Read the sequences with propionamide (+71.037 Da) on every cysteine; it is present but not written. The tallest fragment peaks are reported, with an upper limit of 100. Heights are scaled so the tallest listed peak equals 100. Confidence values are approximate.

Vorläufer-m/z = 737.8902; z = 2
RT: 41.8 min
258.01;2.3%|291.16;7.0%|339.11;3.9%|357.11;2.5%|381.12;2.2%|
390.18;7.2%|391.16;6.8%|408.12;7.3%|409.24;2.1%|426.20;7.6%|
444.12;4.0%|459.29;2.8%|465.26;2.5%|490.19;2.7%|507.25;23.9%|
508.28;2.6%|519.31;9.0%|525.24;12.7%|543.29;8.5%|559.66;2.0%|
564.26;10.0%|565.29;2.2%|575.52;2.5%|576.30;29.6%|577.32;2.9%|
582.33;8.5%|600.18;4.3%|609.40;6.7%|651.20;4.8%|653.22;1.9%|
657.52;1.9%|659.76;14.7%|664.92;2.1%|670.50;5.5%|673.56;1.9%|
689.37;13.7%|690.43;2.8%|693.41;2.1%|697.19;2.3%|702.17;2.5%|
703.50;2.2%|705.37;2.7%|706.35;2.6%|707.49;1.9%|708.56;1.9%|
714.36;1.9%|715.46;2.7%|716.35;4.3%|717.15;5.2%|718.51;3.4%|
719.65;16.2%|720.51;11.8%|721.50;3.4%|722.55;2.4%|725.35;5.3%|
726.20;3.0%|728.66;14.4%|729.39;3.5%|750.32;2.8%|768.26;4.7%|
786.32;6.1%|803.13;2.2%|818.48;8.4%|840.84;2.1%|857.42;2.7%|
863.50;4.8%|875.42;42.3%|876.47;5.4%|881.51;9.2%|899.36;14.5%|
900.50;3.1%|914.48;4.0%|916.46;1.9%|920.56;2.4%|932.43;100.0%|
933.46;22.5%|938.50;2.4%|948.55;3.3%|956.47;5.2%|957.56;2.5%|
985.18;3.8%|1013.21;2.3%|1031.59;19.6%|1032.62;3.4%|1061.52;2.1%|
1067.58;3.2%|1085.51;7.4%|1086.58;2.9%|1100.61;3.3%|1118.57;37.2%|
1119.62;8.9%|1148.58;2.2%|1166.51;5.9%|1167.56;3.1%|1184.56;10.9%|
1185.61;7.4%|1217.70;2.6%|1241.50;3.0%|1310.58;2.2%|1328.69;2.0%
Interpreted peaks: 291.16 -> y3, 339.11 -> b4-H2O, 357.11 -> b4, 390.18 -> y4, 426.20 -> b5-H2O, 507.25 -> y11-H2O(2+), 519.31 -> y5, 525.24 -> b6-H2O, 543.29 -> b6, 576.30 -> y6, 577.32 -> y6 13C, 582.33 -> b7-H2O, 659.76 -> y14(2+), 689.37 -> y7, 690.43 -> y7 13C, 728.66 -> precursor-H2O(2+), 786.32 -> b9, 818.48 -> y8, 857.42 -> y9-H2O, 875.42 -> y9, 876.47 -> y9 13C, 881.51 -> b10-H2O, 899.36 -> b10, 900.50 -> b10 13C, 914.48 -> y10-H2O, 932.43 -> y10, 933.46 -> y10 13C, 938.50 -> b11-H2O, 956.47 -> b11, 957.56 -> b11 13C, 1031.59 -> y11, 1032.62 -> y11 13C, 1067.58 -> b12-H2O, 1085.51 -> b12, 1086.58 -> b12 13C, 1100.61 -> y12-H2O, 1118.57 -> y12, 1119.62 -> y12 13C, 1166.51 -> b13-H2O, 1167.56 -> b13-H2O 13C, 1184.56 -> b13, 1185.61 -> b13 13C, 1217.70 -> y13, 1310.58 -> b15-H2O, 1328.69 -> b15
Best hit: GVTVSVGGEIGEVGSK 99%
Modified residues: none
Formula: C62H107N17O24
Theoretical neutral mass: 1473.7675 Da
Precursor mass error: -1.1 ppm
Observed mass: 1473.766 Da
Order not fixed by the main ion series: G1-V2, G14-S15

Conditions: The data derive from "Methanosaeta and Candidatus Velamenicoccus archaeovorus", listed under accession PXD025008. Metaproteomics of a methanogenic limonene-degrading enrichment culture containing Methanosaeta and the Omnitrophica (OP3) epibiont Candidatus Velamenicoccus archaeovorus, to study its predatory metabolism. Two replicate cultures were split by differential centrifugation into three cell fractions (10kS cells, 100S aggregates, 100S cells), each separated by SDS-PAGE into 10 gel slices. Recorded for this sample: run type: fraction series; organism: Methanosaeta and Candidatus Velamenicoccus archaeovorus (enrichment culture); material: cells; medium: methanogenic medium with limonene as carbon source; fraction: gel slice 02. Protein digestion was performed with trypsin. Spectra from LTQ Orbitrap Velos, fragmentation method CID. Fragment masses are of low resolution, good to about 0.5 m/z.